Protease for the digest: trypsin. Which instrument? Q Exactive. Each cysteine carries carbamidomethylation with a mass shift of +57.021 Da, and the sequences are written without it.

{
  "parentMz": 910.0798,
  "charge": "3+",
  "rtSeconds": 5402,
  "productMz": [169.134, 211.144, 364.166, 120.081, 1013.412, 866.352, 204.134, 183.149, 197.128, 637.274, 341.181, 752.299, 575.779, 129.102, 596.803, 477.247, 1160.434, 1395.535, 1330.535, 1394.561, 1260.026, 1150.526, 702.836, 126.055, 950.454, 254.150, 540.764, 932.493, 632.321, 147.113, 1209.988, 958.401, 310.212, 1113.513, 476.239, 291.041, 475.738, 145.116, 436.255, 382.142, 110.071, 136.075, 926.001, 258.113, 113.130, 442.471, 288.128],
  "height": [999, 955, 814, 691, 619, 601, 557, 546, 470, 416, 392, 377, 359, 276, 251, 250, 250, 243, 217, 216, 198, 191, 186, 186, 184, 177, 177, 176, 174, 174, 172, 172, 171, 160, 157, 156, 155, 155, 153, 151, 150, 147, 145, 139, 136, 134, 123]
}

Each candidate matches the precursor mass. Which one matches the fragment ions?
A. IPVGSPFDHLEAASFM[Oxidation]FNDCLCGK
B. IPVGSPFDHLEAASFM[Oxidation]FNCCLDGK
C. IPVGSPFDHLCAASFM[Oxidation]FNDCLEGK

IPVGSPFDHLEAASFM[Oxidation]FNDCLCGK, labeled A. Number of matched b and y ions: 17 for A, 14 for B and 7 for C.

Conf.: high
Fragment matches: {"imm. H": 110.07, "imm. F": 120.08, "y1-H2O": 129.10, "y1": 147.11, "PV-CO internal": 169.13, "a2": 183.15, "PV internal": 197.13, "y2": 204.13, "b2": 211.14, "PVG internal": 254.15, "b3": 310.21, "PVGS internal": 341.18, "y3": 364.17, "SFM[Oxidation] internal": 382.14, "b5-H2O": 436.26, "b9^2": 475.74, "b9^2 13C": 476.24, "y4": 477.25, "b11^2": 596.80, "b12^2": 632.32, "y5": 637.27, "y6": 752.30, "y7": 866.35, "y16^2": 958.40, "y8": 1013.41, "y9": 1160.43, "y21^2": 1209.99, "y11": 1394.56}